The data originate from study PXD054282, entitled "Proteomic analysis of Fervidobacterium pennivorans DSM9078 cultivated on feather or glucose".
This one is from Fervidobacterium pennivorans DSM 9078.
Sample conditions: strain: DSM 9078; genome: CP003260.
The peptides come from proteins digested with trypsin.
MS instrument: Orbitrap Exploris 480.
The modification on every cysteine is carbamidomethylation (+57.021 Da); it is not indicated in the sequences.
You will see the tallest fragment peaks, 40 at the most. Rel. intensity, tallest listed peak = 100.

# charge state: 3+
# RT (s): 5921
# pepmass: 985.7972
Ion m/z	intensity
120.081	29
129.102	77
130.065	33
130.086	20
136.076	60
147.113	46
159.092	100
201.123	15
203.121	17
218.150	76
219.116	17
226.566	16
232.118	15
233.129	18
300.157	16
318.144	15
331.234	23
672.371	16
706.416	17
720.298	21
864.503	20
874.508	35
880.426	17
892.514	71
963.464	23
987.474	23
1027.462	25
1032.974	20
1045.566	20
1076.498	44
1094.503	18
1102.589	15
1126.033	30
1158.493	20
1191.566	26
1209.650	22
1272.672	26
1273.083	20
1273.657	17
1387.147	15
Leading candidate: KLSYTISVPYGWTDWMM(ox)M(ox)CELIAK, strong
Mods: oxidation on M17 and oxidation on M18; Molecular formula: C134H203N29O38S4; Theoretical neutral mass: 2954.3727 Da; Precursor error: -1.0 ppm; Intensity explained: 61%; Bonds covered: 9 of 23; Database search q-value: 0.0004; Protein match: ABC-type dipeptide transport system, periplasmic component (Ferpe_0409, H9UAK6); Position in protein: 390-413; Neutral mass: 2954.370 Da
Ion assignments:
129.102 → y1-H2O
130.086 → y1-NH3
136.076 → imm(Y)
147.113 → y1
159.092 → imm(W)
201.123 → y2-NH3
218.150 → y2
318.144 → internal-PYG
331.234 → y3
706.416 → b6
720.298 → internal-PYGWTD
874.508 → b8-H2O
880.426 → y7
892.514 → b8
963.464 → y8-CH4SO
1027.462 → y8
1094.503 → y9-CH4SO
1158.493 → y9
1209.650 → b11